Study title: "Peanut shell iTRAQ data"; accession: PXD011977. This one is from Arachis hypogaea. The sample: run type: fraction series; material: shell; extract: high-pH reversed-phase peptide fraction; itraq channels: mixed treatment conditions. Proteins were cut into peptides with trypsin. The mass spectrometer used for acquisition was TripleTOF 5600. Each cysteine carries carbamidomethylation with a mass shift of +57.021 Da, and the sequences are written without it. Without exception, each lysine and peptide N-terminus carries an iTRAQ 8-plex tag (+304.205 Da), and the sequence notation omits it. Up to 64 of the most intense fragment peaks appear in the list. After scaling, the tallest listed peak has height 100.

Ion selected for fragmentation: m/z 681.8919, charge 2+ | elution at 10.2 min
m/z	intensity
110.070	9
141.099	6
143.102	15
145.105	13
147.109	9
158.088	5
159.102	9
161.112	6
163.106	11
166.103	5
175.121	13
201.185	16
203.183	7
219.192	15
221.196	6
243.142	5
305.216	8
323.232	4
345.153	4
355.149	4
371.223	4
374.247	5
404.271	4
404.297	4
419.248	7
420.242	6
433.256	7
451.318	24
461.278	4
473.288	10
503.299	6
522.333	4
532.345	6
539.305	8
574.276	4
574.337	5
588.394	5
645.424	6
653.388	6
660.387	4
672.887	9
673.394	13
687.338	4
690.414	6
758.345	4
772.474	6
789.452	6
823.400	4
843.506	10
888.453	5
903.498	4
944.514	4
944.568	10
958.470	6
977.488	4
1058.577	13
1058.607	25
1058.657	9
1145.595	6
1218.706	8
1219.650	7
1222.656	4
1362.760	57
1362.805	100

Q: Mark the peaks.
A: 1362.805 = parent, 1058.577 = b(8)-NH3, 673.394 = y(6), 175.121 = y(1), 944.568 = y(9), 843.506 = y(8), 672.887 = parent-H2O++, 305.216 = tag ion, 419.248 = b(1), 772.474 = y(7), 690.414 = b(4), 503.299 = y(4), 574.337 = y(5)

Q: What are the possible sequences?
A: NTAVVAQSLR
Assignment confidence: almost certain
Other possibilities: none close